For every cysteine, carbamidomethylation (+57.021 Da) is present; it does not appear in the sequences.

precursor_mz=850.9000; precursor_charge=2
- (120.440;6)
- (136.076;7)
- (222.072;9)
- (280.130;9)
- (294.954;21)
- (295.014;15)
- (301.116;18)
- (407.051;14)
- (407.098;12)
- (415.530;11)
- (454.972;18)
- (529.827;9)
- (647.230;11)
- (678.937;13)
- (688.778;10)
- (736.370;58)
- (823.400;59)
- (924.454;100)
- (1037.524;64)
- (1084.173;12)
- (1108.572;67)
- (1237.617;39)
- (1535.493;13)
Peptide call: GNEYEALTSPQ[+0.9840]TSFR
Certainty: 99%
Modifications: deamidation on Q11
Theoretical neutral mass: 1699.7689 Da
Backbone bonds with an ion: 7 of 14
Order not fixed by the main ion series: G1-E3, P10-R15
Labelled peaks:
736.370  y6
823.400  y7
924.454  y8
1037.524  y9
1108.572  y10
1237.617  y11
301.116  b3
647.230  b6-NH3
136.076  imm Y

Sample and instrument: Species sampled: Homo sapiens. Cleavage enzyme: trypsin. Acquired with HCD fragmentation.